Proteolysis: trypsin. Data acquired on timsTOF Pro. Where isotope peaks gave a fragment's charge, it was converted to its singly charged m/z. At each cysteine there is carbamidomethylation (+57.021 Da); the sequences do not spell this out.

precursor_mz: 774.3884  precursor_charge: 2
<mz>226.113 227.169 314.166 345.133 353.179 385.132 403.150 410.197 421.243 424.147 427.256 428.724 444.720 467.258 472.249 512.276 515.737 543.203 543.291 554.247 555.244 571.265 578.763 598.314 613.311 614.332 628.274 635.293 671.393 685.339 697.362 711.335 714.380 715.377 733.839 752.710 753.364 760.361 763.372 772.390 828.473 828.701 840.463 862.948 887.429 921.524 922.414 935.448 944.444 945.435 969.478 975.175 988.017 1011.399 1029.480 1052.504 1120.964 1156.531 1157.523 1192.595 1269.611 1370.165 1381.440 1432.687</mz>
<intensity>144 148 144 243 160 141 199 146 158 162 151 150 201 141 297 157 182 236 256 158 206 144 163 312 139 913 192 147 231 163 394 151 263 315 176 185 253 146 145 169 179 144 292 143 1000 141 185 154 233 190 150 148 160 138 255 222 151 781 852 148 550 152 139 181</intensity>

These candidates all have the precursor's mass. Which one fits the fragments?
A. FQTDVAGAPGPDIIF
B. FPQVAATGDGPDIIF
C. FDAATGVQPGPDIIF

FPQVAATGDGPDIIF, labeled B.

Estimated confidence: 95%
Peaks accounted for: PQVAA internal (467.258), b4 (472.249), b5 (543.291), b6 (614.332), b7-H2O (697.362), b7 (715.377), b8 (772.390), b9 (887.429), b10 (944.444), b12 (1156.531), b13 (1269.611)